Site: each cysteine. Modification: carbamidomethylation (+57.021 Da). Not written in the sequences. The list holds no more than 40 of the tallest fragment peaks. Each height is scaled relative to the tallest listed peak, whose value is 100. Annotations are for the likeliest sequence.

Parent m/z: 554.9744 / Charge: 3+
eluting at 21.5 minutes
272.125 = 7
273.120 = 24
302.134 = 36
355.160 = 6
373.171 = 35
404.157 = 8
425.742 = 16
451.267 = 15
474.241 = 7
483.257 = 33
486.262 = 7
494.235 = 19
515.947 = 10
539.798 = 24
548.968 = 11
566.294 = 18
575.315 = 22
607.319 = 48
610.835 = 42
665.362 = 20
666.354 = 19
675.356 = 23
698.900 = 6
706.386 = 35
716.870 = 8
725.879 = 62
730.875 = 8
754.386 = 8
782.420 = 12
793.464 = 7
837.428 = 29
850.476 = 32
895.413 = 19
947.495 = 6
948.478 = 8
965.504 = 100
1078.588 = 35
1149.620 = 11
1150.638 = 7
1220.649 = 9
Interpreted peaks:
451.267,y3
566.294,y4
665.362,y5
850.476,y7
425.742,y7(2+)
965.504,y8
483.257,y8(2+)
1078.588,y9
539.798,y9(2+)
1149.620,y10
575.315,y10(2+)
610.835,y11(2+)
675.356,y12(2+)
725.879,y13(2+)
782.420,y14(2+)
947.495,y8-H2O
948.478,y8-NH3
666.354,y12-H2O(2+)
716.870,y13-H2O(2+)
548.968,precursor-H2O(3+)
272.125,int(EAA)
302.134,int(TEA)
373.171,int(TEAA)
Peptide candidates: {"VLTEAAIN[Deamidated]GKVDYLR": 0.99}
Error: +1.5 ppm; Bonds covered: 11 of 14; Taxon: Myxococcus xanthus; Order not fixed by the main ion series: G9-K10, Y13-R15

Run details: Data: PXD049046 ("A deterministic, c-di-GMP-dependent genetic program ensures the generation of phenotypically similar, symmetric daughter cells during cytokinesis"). Source organism: Myxococcus xanthus. Sample conditions: material: cells; treatment: biotin 100 µM and cephalexin 35 µg/ml; time: 4 h; medium: 1% CTT liquid medium; extract: streptavidin enrichment of biotinylated proteins, on-bead tryptic digest. Protease for the digest: trypsin. Instrument and fragmentation method: Orbitrap Exploris 480, HCD.